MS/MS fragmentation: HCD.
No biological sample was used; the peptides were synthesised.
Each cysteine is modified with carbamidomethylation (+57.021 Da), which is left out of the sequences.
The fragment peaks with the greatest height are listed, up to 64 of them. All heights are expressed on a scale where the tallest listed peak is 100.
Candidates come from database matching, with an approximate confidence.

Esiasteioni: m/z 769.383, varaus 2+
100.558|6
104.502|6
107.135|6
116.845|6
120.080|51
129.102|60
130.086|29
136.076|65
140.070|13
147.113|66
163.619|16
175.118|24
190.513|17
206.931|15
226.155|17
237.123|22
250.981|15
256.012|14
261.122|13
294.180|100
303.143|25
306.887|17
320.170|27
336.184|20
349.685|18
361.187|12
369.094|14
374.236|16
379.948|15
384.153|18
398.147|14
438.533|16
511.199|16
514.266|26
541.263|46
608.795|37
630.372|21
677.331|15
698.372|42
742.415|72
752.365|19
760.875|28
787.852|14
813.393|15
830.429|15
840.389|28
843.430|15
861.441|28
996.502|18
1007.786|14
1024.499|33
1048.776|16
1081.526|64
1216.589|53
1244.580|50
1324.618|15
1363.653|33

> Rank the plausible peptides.
YRHLQYYGYFK 0.90; or YRLHQYYGYFK 0.10

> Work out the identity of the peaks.
120.080	imm. F
129.102	y1-H2O
130.086	y1-NH3
136.076	imm. Y
147.113	y1
294.180	y2
303.143	b2-NH3
320.170	b2
349.685	b5^2+
384.153	int(YYG)
514.266	y4
541.263	b8^2+
677.331	y5
698.372	b5
760.875	precursor-NH3^2+
840.389	y6
843.430	b6-H2O
861.441	b6
996.502	a7
1024.499	b7
1081.526	b8
1216.589	a9
1244.580	b9

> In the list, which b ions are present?
b2, b5, b6, b7, b8 and b9.

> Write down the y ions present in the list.
y1, y2, y4, y5 and y6.

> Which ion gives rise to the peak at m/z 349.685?
Identity of m/z 349.685: b5^2+ - the first 5 residues (YRHLQ), charge 2+.

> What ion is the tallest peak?
That's y2 at m/z 294.180, in other words the last 2 residues (FK), charge 1+.